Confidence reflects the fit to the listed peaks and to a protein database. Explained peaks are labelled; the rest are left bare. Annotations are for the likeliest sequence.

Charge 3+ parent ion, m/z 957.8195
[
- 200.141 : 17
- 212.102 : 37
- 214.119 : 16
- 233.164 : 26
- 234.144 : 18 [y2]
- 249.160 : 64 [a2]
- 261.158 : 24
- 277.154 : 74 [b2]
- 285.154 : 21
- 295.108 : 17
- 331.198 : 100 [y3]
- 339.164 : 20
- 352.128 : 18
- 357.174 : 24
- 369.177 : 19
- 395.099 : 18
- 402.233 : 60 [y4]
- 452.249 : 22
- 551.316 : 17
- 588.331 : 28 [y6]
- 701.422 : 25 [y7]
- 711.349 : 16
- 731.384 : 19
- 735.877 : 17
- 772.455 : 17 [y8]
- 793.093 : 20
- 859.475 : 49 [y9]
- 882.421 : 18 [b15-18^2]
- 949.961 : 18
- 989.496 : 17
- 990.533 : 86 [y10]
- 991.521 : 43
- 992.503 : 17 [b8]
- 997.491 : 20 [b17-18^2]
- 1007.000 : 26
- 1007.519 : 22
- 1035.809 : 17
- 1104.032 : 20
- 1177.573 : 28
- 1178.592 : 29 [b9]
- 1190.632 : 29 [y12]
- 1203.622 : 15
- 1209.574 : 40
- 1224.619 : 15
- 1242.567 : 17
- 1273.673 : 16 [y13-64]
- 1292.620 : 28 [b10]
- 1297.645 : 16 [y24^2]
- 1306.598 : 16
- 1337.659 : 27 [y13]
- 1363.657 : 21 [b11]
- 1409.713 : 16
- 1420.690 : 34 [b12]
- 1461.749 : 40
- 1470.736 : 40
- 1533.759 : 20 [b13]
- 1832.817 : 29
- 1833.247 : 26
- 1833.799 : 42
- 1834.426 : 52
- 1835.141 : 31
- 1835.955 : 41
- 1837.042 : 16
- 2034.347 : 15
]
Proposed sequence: IYFPIRDSWNAGIM(ox)TVMSALSVAPSK as its M+1 isotope
Confidence in the match: 0.60
Competing matches: IYFPIRDSWN(deam)AGIM(ox)TVMSALSVAPSK (prob. 0.10); none of these (prob. 0.30)
Observed mass: 2870.437 Da (M+1 peak)

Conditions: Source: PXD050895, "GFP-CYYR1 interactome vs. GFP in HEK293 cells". Species: Homo sapiens. Conditions of this sample: strain: HEK293; material: cell lysate; extract: GFP-Trap affinity pull-down. Protease: trypsin. Fragmentation by HCD; spectra measured on Q Exactive HF-X.